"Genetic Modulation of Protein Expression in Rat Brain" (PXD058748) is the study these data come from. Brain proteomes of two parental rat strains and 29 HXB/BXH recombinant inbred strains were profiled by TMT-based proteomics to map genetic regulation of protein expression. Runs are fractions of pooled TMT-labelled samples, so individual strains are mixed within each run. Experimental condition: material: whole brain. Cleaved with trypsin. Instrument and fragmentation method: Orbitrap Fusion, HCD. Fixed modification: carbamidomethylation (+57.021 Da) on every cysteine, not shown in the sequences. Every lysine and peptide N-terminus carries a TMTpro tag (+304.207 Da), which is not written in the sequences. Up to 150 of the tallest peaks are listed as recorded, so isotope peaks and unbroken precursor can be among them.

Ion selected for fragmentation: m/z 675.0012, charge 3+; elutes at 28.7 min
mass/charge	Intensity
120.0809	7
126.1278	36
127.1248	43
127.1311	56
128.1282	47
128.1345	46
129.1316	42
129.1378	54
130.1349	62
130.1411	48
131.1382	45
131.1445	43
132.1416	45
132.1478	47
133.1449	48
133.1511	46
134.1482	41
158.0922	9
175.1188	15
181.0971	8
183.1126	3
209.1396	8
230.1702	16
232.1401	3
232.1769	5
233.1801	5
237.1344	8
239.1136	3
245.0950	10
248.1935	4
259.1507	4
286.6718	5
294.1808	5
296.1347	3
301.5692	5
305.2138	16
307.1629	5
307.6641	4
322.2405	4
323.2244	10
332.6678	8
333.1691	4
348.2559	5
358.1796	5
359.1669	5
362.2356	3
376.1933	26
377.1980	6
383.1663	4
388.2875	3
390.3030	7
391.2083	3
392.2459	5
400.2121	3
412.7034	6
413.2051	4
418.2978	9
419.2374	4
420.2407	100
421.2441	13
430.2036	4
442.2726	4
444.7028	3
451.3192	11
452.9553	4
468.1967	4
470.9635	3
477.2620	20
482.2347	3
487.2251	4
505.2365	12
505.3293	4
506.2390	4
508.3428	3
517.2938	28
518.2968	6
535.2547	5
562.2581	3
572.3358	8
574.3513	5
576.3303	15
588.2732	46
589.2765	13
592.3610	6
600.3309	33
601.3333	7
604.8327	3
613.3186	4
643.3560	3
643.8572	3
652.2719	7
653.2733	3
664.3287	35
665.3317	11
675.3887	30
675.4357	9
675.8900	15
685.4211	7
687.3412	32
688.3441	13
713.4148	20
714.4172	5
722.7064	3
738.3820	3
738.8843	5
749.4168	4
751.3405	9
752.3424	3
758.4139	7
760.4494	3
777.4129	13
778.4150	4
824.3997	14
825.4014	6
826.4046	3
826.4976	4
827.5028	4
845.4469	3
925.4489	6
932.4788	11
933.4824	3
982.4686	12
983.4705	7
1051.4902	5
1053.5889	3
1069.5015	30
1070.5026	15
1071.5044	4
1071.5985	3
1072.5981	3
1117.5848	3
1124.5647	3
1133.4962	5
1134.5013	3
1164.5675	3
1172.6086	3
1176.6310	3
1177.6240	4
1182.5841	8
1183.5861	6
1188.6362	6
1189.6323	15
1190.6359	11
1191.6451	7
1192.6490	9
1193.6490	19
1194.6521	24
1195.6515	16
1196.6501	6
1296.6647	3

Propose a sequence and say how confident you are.
1. DPM[Oxidation]LLSGTHVM[Oxidation]EGSGR (very strong)

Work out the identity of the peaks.
126.1278 tag reporter, 127.1248 tag reporter, 127.1311 tag reporter, 128.1282 tag reporter, 128.1345 tag reporter, 129.1316 tag reporter, 129.1378 tag reporter, 130.1349 tag reporter, 130.1411 tag reporter, 131.1382 tag reporter, 131.1445 tag reporter, 132.1416 tag reporter, 132.1478 tag reporter, 133.1449 tag reporter, 133.1511 tag reporter, 134.1482 tag reporter, 158.0922 y1-NH3, 175.1188 y1, 232.1401 y2, 296.1347 GTH internal, 305.2138 tag ion, 358.1796 y4-H2O, 359.1669 y4-NH3, 376.1933 y4, 377.1980 y4 iso1, 383.1663 SGTH internal, 392.2459 a1, 412.7034 y8-CH4SO 2+, 413.2051 y8-CH4SO 2+ iso1, 420.2407 b1, 421.2441 b1 iso1, 444.7028 y8 2+, 487.2251 y5-H2O, 505.2365 y5, 506.2390 y5 iso1, 517.2938 b2, 518.2968 b2 iso1, 535.2547 y15 3+, 588.2732 y6-CH4SO, 589.2765 y6-CH4SO iso1, 600.3309 b3-CH4SO, 601.3333 b3-CH4SO iso1, 652.2719 y6, 653.2733 y6 iso1, 664.3287 b3, 665.3317 b3 iso1, 687.3412 y7-CH4SO, 688.3441 y7-CH4SO iso1, 713.4148 b4-CH4SO, 714.4172 b4-CH4SO iso1, 749.4168 a4, 751.3405 y7, 752.3424 y7 iso1, 777.4129 b4, 778.4150 b4 iso1, 824.3997 b12 2+, 826.4976 b5-CH4SO, 827.5028 b5-CH4SO iso1, 925.4489 y9-CH4SO, 982.4686 y10-CH4SO, 983.4705 y10-CH4SO iso1, 1069.5015 y11-CH4SO, 1070.5026 y11-CH4SO iso1, 1071.5044 y11-CH4SO iso2, 1071.5985 b8-CH4SO, 1072.5981 b8-CH4SO iso1, 1117.5848 b8-H2O, 1133.4962 y11, 1134.5013 y11 iso1, 1182.5841 y12-CH4SO, 1183.5861 y12-CH4SO iso1